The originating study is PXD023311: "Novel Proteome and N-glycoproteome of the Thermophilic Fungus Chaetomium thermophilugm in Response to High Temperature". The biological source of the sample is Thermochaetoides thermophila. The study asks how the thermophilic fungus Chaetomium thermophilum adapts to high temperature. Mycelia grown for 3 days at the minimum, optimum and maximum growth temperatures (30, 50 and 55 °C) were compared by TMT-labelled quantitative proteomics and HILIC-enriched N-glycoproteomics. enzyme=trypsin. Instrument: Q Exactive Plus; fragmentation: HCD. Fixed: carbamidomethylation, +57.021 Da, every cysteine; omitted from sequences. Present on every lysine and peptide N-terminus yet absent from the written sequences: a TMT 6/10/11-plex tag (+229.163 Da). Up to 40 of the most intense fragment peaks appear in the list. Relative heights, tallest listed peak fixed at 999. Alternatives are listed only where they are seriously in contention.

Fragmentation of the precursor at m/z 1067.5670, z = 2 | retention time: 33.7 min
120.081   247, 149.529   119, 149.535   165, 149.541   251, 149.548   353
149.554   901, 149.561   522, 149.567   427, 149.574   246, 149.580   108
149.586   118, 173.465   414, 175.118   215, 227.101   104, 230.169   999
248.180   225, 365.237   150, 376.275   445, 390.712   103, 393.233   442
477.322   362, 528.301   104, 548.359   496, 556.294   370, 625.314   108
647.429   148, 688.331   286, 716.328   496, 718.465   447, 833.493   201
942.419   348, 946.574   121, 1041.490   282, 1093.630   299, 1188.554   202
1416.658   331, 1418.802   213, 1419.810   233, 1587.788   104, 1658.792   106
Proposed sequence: YYCPEVFLDAVATK
Reliability: 99%
Alternative assignments: none in contention
Mods: only the fixed ones | Chemical formula: C94[13C]8H154N18[15N]2O27S | Error: -1.3 ppm | Share of listed intensity explained: 62% | Bond coverage: 12 of 13 | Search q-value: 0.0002 | Species: Chaetomium thermophilum | Precursor neutral mass: 2133.119 Da | Residues the ladder does not order: P4-E5
Labelled peaks:
120.081 → Imm-F
227.101 → PE internal
230.169 → intact tag
365.237 → a_1
376.275 → y_1
393.233 → b_1
477.322 → y_2
528.301 → a_2
548.359 → y_3
556.294 → b_2
647.429 → y_4
688.331 → a_3
716.328 → b_3
718.465 → y_5
833.493 → y_6
942.419 → b_5
946.574 → y_7
1041.490 → b_6
1093.630 → y_8
1188.554 → b_7
1416.658 → b_9
1418.802 → y_11
1419.810 → y_11 M+1